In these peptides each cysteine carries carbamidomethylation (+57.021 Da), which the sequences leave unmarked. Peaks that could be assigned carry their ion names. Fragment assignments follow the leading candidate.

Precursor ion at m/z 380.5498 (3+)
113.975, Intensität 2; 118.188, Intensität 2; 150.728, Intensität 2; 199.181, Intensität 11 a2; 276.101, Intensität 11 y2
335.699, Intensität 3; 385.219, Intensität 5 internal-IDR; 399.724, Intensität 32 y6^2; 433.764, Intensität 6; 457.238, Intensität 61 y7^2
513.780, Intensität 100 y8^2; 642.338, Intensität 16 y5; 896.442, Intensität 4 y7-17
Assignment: LIDRPLRPC
Assignment confidence: almost certain
Other contenders: n/a
Modifications: only the fixed ones | Chemical formula: C49H86N16O13S | Theoretical neutral mass: 1138.6281 Da | Bond coverage: 5 of 8 | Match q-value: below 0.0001 | From protein: Polyribonucleotide nucleotidyltransferase (pnp, A0A0D8FYI0) | Position in protein: 95-103 | Species: Ferrimicrobium acidiphilum | Observed mass: 1138.628 Da | Specificity: one end was not made by the enzyme

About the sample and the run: The sample was taken from Ferrimicrobium acidiphilum DSM 19497. Recorded for this sample: strain: DSM 19497; material: cells. Proteolysis was carried out with trypsin. Which instrument and fragmentation? Orbitrap Fusion and HCD.